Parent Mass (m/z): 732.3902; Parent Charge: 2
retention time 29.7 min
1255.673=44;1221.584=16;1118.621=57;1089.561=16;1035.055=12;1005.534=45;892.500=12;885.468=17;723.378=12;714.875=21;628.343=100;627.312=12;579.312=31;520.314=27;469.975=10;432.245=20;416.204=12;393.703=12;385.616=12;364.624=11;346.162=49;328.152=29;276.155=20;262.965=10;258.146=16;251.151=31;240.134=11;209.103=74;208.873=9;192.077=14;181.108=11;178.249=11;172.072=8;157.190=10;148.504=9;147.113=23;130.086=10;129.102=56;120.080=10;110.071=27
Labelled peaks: 147.113 is y1 +K; 276.155 is y2 +E; 432.245 is y4 +GV; 579.312 is y5 +F; 1005.534 is y9; 1118.621 is y10 +L; 1255.673 is y11 +H; 628.343 is y11++; 209.103 is b2 +AH; 346.162 is b3 +H; 393.703 is b7++; 885.468 is b8 +V; 1089.561 is b10 +FG; 129.102 is y1-H2O; 130.086 is y1-NH3; 258.146 is y2-H2O; 328.152 is b3-H2O; 181.108 is a2; 723.378 is precursor-H2O++; 251.151 is int(HL); 110.071 is H immonium; 120.080 is F immonium
Putative peptide: AHHLNVNVFGVEK
ID confidence: 0.99
Other contenders: none
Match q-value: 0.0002
Observed mass: 1462.766 Da
Order taken from the database: A1-H2, N5-N7

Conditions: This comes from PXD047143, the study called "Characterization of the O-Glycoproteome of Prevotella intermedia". The sample is from Prevotella intermedia ATCC 25611 = DSM 20706. The sample: strain: ATCC 25611. Proteolysis was carried out with trypsin. Acquisition instrument: Orbitrap Fusion Lumos.